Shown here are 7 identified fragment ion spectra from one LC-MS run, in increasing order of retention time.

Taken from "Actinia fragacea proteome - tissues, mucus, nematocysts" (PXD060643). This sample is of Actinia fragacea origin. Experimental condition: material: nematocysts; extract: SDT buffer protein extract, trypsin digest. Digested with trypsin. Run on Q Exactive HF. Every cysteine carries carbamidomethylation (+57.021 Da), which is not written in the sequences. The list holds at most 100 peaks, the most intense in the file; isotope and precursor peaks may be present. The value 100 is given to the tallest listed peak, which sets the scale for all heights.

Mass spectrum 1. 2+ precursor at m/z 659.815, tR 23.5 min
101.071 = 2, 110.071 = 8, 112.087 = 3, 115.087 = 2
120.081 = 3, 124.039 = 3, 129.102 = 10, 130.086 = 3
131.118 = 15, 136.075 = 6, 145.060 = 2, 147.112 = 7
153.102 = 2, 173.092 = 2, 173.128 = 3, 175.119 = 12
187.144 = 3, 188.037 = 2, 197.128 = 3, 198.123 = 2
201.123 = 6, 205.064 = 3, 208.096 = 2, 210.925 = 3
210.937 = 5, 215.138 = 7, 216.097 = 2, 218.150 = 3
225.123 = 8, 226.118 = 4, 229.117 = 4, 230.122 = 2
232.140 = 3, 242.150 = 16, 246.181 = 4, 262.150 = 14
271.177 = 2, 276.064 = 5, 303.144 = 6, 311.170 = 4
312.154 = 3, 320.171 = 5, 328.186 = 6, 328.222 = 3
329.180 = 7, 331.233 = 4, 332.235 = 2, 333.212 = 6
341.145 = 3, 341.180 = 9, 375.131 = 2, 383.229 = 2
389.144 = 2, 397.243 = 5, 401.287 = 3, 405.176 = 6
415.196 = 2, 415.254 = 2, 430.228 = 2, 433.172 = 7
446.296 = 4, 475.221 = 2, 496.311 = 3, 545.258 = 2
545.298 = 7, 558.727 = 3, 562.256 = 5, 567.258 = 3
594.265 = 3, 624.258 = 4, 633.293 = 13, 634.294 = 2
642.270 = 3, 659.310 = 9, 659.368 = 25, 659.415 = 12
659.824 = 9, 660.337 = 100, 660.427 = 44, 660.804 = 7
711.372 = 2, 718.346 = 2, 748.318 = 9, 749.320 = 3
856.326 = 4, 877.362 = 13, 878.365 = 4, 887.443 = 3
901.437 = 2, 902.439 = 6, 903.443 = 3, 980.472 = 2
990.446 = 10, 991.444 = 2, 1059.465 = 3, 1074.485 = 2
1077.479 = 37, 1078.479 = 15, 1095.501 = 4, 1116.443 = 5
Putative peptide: LQSLEDAGQDSR (confidence 0.99)
Mods: none; Calculated monoisotopic mass: 1317.6161 Da
Peak assignments:
* 101.071 = imm(Q)
* 112.087 = imm(R-NH3)
* 175.119 = y1
* 225.123 = b2-NH3
* 242.150 = b2
* 262.150 = y2
* 311.170 = b3-H2O
* 312.154 = b3-NH3
* 329.180 = b3
* 562.256 = y5
* 594.265 = y11-H2O 2+
* 633.293 = y6
* 634.294 = y6 isotope
* 748.318 = y7
* 749.320 = y7 isotope
* 877.362 = y8
* 878.365 = y8 isotope
* 990.446 = y9
* 991.444 = y9 isotope
* 1059.465 = y10-H2O
* 1077.479 = y10
* 1078.479 = y10 isotope

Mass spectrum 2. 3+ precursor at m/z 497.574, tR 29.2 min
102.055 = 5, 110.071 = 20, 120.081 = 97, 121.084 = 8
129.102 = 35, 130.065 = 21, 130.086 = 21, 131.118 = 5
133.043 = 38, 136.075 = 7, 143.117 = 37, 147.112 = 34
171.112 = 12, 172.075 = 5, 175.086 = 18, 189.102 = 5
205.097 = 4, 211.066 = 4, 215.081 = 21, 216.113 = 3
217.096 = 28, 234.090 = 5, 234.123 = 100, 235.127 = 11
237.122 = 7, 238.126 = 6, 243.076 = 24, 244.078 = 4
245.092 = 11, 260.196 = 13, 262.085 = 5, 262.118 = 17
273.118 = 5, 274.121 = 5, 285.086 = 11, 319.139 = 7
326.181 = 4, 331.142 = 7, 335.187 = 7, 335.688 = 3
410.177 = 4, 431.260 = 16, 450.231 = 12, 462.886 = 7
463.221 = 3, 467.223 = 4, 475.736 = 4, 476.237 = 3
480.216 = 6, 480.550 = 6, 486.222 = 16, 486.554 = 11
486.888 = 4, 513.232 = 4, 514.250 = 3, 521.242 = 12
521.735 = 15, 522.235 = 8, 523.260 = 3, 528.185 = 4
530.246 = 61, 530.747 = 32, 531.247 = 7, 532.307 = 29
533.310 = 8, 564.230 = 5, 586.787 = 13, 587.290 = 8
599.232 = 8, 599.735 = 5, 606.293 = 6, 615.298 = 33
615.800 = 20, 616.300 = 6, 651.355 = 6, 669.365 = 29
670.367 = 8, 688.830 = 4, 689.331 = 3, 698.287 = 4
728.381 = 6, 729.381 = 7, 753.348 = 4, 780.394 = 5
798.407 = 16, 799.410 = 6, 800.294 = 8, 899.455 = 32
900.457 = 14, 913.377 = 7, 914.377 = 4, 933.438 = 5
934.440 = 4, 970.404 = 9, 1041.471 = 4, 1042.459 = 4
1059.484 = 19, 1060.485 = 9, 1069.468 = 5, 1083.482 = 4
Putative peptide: NFGLCTEHTGNLK (confidence 0.99)
Mods: only the fixed ones; Calculated monoisotopic mass: 1489.6984 Da; Protein: Complement C1q subcomponent subunit B-like isoform X1 (LOC116299674, A0A6P8IDG2)
Peak assignments:
* 102.055 = imm(E)
* 110.071 = imm(H)
* 120.081 = imm(F)
* 121.084 = imm(F) isotope
* 129.102 = y1-H2O
* 130.086 = y1-NH3
* 133.043 = imm(C(cam))
* 143.117 = internal-GL-CO
* 147.112 = y1
* 171.112 = internal-GL
* 205.097 = internal-FG
* 234.090 = internal-CT-CO
* 234.123 = a2
* 235.127 = a2 isotope
* 245.092 = b2-NH3
* 260.196 = y2
* 262.085 = internal-CT
* 262.118 = b2
* 273.118 = internal-TGN
* 274.121 = internal-LC
* 319.139 = b3
* 326.181 = y6-H2O 2+
* 331.142 = internal-GLC
* 335.187 = y6 2+
* 335.688 = y6 2+ isotope
* 410.177 = internal-HTGN
* 431.260 = y4
* 450.231 = y8 2+
* 521.242 = y9-H2O 2+
* 521.735 = y9-NH3 2+
* 522.235 = y9-NH3 2+ isotope
* 528.185 = internal-CTEH
* 530.246 = y9 2+
* 530.747 = y9 2+ isotope
* 531.247 = y9 2+ 2nd isotope
* 532.307 = y5
* 533.310 = y5 isotope
* 586.787 = y10 2+
* 587.290 = y10 2+ isotope
* 606.293 = y11-H2O 2+
* 615.298 = y11 2+
* 615.800 = y11 2+ isotope
* 616.300 = y11 2+ 2nd isotope
* 651.355 = y6-H2O
* 669.365 = y6
* 670.367 = y6 isotope
* 688.830 = y12 2+
* 689.331 = y12 2+ isotope
* 780.394 = y7-H2O
* 798.407 = y7
* 799.410 = y7 isotope
* 899.455 = y8
* 900.457 = y8 isotope
* 1041.471 = y9-H2O
* 1042.459 = y9-NH3
* 1059.484 = y9
* 1060.485 = y9 isotope

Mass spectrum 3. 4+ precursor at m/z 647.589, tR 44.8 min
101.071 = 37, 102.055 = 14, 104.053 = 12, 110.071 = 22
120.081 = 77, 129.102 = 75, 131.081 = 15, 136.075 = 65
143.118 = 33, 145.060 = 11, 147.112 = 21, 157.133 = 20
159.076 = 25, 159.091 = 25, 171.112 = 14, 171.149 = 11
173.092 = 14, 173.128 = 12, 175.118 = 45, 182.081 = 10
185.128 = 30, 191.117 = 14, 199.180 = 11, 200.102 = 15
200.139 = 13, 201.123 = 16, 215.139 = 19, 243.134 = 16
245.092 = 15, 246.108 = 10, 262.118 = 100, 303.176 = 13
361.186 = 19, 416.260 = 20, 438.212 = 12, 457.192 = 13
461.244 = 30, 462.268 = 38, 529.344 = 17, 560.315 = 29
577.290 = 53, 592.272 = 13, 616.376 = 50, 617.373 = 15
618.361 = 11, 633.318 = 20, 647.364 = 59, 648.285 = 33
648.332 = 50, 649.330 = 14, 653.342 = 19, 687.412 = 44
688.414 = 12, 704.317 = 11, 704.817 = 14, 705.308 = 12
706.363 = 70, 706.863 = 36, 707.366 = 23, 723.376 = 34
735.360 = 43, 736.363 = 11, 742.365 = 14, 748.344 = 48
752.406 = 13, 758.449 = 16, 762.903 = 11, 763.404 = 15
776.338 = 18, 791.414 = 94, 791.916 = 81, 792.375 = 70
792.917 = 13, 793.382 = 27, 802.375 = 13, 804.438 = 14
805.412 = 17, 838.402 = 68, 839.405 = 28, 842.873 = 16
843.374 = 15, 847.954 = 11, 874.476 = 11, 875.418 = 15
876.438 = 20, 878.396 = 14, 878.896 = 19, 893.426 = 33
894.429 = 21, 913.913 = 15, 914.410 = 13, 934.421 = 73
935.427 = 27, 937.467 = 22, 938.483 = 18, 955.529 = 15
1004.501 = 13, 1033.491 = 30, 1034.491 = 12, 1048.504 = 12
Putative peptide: KVTNVIYHPTEEIGITGSADSSIR (confidence 0.90)
Mods: none; Calculated monoisotopic mass: 2586.3289 Da; Protein: Pre-mRNA-processing factor 19 (LOC116308026, A0A6P8JCD1)
Peak assignments:
* 102.055 = imm(E)
* 110.071 = imm(H)
* 136.075 = imm(Y)
* 175.118 = y1
* 246.108 = internal-TGS
* 438.212 = y9-H2O 2+
* 457.192 = internal-PTEE
* 462.268 = y4
* 577.290 = y5
* 633.318 = b11-NH3 2+
* 706.363 = b12 2+
* 706.863 = b12 2+ isotope
* 707.366 = b12 2+ 2nd isotope
* 735.360 = y7
* 736.363 = y7 isotope
* 762.903 = b13 2+
* 763.404 = b13 2+ isotope
* 791.414 = b14 2+
* 791.916 = b14 2+ isotope
* 792.375 = y8
* 793.382 = y8 isotope
* 847.954 = b15 2+
* 875.418 = y9-H2O
* 876.438 = y17-H2O 2+
* 893.426 = y9
* 894.429 = y9 isotope
* 955.529 = b8
Probably co-isolated: FNVWDTAGQEK [z=2] - y1 147.112, b2 262.118, b3 361.186, y7 748.344, y8 934.421, y9 1033.491

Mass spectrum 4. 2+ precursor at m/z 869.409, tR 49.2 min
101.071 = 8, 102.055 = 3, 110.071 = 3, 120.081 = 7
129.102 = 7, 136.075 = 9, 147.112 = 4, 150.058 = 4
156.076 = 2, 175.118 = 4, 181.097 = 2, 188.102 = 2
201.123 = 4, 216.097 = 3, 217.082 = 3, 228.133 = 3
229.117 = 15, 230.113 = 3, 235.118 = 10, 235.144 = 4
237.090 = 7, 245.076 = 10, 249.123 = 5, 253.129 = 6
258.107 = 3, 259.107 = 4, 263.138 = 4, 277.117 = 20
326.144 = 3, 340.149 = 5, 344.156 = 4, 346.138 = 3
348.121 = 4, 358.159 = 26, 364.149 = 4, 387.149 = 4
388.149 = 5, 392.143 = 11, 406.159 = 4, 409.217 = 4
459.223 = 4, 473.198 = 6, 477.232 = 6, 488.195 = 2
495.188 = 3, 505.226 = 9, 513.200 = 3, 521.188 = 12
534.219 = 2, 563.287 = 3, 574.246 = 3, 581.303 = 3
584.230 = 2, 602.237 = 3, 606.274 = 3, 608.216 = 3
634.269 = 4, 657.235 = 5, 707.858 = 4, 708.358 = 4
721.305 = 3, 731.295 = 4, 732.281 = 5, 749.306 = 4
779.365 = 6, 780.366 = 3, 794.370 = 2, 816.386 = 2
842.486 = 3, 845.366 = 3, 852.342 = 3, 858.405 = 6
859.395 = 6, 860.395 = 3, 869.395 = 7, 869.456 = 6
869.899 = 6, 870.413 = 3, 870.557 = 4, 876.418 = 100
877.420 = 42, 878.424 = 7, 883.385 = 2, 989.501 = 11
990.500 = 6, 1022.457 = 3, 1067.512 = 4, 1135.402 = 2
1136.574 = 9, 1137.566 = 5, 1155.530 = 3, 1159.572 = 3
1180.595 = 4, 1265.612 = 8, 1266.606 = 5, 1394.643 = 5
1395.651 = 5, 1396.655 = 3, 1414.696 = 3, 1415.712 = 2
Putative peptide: YCPHLLASCGFDGIK (confidence 0.90)
Mods: only the fixed ones; Calculated monoisotopic mass: 1736.8014 Da; Protein: Adenosine deaminase (LOC116293184, A0A6P8HN78)
Peak assignments:
* 110.071 = imm(H)
* 120.081 = imm(F)
* 129.102 = y1-H2O
* 136.075 = imm(Y)
* 147.112 = y1
* 707.858 = y13 2+
* 708.358 = y13 2+ isotope
* 779.365 = y14-NH3 2+
* 883.385 = y8
* 1067.512 = y10
* 1180.595 = y11
* 1414.696 = y13

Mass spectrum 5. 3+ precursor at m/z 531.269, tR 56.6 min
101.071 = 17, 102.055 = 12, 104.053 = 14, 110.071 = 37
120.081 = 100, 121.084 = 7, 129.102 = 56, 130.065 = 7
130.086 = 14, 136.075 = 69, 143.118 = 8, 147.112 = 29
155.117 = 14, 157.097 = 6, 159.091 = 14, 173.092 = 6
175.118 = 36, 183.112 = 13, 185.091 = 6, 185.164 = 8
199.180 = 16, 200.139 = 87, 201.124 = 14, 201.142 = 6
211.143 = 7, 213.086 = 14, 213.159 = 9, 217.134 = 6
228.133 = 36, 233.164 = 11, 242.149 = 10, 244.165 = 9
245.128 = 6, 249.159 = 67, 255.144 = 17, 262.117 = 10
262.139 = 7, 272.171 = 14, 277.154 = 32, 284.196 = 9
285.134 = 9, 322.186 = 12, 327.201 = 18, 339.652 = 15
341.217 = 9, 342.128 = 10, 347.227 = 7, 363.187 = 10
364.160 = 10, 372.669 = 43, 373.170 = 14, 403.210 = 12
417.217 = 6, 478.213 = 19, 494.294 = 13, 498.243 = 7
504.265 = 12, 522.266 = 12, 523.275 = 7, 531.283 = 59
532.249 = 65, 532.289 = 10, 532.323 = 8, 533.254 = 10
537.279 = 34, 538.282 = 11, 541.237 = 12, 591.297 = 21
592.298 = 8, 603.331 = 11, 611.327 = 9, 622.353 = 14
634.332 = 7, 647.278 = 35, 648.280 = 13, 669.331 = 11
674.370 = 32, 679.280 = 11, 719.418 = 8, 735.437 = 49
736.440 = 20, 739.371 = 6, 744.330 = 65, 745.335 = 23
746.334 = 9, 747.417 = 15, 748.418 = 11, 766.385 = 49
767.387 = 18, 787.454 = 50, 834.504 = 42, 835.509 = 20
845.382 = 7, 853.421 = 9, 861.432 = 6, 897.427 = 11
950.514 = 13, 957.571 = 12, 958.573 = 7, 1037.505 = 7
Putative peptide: KFNFPLTPDEMPR (confidence 0.99)
Mods: none; Calculated monoisotopic mass: 1590.7864 Da; Protein: Uncharacterized protein LOC116287885 (LOC116287885, A0A6P8HCN5)
Peak assignments:
* 102.055 = imm(E)
* 104.053 = imm(M)
* 120.081 = imm(F)
* 121.084 = imm(F) isotope
* 175.118 = y1
* 255.144 = y2-NH3
* 272.171 = y2
* 342.128 = internal-PDE
* 364.160 = y6-NH3 2+
* 372.669 = y6 2+
* 373.170 = y6 2+ isotope
* 403.210 = y3
* 522.266 = b9-NH3 2+
* 537.279 = b4
* 538.282 = b4 isotope
* 634.332 = b5
* 647.278 = y5
* 648.280 = y5 isotope
* 719.418 = a6
* 744.330 = y6
* 745.335 = y6 isotope
* 746.334 = y6 2nd isotope
* 747.417 = b6
* 748.418 = b6 isotope
* 845.382 = y7
* 1037.505 = y9-H2O

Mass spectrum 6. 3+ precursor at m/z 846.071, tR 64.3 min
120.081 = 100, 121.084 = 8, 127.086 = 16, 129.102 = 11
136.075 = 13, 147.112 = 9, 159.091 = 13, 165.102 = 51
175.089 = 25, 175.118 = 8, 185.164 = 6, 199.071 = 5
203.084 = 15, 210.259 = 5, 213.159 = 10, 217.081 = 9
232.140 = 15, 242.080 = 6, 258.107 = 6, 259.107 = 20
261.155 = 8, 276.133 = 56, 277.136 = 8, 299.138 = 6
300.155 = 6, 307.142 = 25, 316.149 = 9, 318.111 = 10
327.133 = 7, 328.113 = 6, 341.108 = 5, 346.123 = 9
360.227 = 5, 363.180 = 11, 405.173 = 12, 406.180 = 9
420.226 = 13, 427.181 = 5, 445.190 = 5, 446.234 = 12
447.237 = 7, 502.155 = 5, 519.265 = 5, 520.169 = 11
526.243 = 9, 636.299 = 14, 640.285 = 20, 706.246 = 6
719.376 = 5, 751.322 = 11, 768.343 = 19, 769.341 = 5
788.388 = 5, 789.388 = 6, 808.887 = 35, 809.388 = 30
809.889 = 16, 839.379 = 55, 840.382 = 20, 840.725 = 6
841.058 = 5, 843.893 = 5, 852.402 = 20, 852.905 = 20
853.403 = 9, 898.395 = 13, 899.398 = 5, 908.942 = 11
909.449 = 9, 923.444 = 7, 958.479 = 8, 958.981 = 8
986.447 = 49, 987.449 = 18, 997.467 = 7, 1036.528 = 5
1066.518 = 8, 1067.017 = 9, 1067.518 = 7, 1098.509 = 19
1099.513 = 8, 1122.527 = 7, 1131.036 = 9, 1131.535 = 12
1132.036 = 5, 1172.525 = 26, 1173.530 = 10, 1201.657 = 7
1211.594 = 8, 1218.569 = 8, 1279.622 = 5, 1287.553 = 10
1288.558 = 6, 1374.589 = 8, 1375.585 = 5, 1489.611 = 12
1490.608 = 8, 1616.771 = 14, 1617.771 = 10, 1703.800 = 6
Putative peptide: FQESEVLSPGNHLTVFDTDLCK (confidence 0.99)
Mods: only the fixed ones; Calculated monoisotopic mass: 2535.1952 Da; Protein: omega-amidase (LOC116303777, A0A6P8ISN6)
Peak assignments:
* 120.081 = imm(F)
* 121.084 = imm(F) isotope
* 129.102 = y1-H2O
* 147.112 = y1
* 185.164 = internal-VL-CO
* 199.071 = internal-ES-H2O
* 213.159 = internal-VL
* 217.081 = internal-ES
* 258.107 = internal-QE
* 259.107 = b2-NH3
* 276.133 = b2
* 277.136 = b2 isotope
* 307.142 = y2
* 316.149 = internal-SEV
* 328.113 = internal-ESE-H2O
* 346.123 = internal-ESE
* 405.173 = b3
* 406.180 = internal-PGNH
* 420.226 = y3
* 445.190 = internal-ESEV
* 519.265 = internal-PGNHL
* 636.299 = y5
* 751.322 = y6
* 808.887 = y14 2+
* 809.388 = y14 2+ isotope
* 809.889 = y14 2+ 2nd isotope
* 843.893 = y15-NH3 2+
* 852.402 = y15 2+
* 852.905 = y15 2+ isotope
* 853.403 = y15 2+ 2nd isotope
* 898.395 = y7
* 899.398 = y7 isotope
* 908.942 = y16 2+
* 909.449 = y16 2+ isotope
* 958.479 = y17 2+
* 958.981 = y17 2+ isotope
* 997.467 = y8
* 1066.518 = y19 2+
* 1067.017 = y19 2+ isotope
* 1067.518 = y19 2+ 2nd isotope
* 1098.509 = y9
* 1099.513 = y9 isotope
* 1122.527 = y20-NH3 2+
* 1131.036 = y20 2+
* 1131.535 = y20 2+ isotope
* 1132.036 = y20 2+ 2nd isotope
* 1211.594 = y10
* 1616.771 = y14
* 1617.771 = y14 isotope
* 1703.800 = y15

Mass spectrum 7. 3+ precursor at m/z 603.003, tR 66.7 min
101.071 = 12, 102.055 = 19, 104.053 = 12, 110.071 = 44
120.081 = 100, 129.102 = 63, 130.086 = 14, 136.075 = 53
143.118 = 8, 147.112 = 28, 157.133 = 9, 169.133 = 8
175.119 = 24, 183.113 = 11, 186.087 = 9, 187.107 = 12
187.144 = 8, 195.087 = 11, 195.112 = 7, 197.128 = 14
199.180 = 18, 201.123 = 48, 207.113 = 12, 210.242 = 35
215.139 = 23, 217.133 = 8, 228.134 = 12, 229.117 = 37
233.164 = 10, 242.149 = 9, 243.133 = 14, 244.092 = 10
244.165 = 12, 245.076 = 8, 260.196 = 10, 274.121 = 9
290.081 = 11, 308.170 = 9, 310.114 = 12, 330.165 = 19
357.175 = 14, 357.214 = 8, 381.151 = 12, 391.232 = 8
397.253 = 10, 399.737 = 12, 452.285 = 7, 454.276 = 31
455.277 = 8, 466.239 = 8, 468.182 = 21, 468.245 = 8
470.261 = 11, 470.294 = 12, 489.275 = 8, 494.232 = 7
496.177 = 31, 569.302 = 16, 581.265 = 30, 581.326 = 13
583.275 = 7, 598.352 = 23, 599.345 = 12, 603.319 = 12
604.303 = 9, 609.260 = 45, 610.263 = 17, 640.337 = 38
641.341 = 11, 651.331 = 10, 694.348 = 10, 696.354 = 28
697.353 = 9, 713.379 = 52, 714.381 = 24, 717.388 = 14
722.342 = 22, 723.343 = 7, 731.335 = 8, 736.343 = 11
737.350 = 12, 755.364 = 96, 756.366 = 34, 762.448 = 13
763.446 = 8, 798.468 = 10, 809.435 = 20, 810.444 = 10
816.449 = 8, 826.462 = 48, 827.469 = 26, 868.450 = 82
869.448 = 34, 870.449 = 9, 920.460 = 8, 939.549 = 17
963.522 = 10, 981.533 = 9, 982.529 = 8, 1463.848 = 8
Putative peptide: DLKLENLLLDADGHIK (confidence 0.99)
Mods: none; Calculated monoisotopic mass: 1805.9887 Da; Protein: non-specific serine/threonine protein kinase (LOC116299811, A0A6P8IEL8)
Peak assignments:
* 102.055 = imm(E)
* 110.071 = imm(H)
* 129.102 = y1-H2O
* 130.086 = y1-NH3
* 147.112 = y1
* 195.087 = internal-GH
* 201.123 = a2
* 215.139 = internal-LE-CO
* 228.134 = internal-NL
* 229.117 = b2
* 243.133 = internal-LE
* 244.092 = internal-EN
* 260.196 = y2
* 308.170 = internal-GHI
* 310.114 = internal-DGH
* 357.175 = internal-LEN
* 357.214 = b3
* 381.151 = internal-ADGH
* 397.253 = y3
* 452.285 = b4-H2O
* 454.276 = y4
* 455.277 = y4 isotope
* 470.261 = internal-LENL
* 470.294 = b4
* 569.302 = y5
* 581.326 = b5-H2O
* 599.345 = b5
* 640.337 = y6
* 641.341 = y6 isotope
* 696.354 = b6-NH3
* 697.353 = b6-NH3 isotope
* 713.379 = b6
* 714.381 = b6 isotope
* 717.388 = y13-NH3 2+
* 737.350 = y7-H2O
* 755.364 = y7
* 756.366 = y7 isotope
* 798.468 = a7
* 809.435 = b7-NH3
* 810.444 = b7-NH3 isotope
* 826.462 = b7
* 827.469 = b7 isotope
* 868.450 = y8
* 869.448 = y8 isotope
* 870.449 = y8 2nd isotope
* 939.549 = b8
* 963.522 = y9-H2O
* 981.533 = y9
* 982.529 = y9 isotope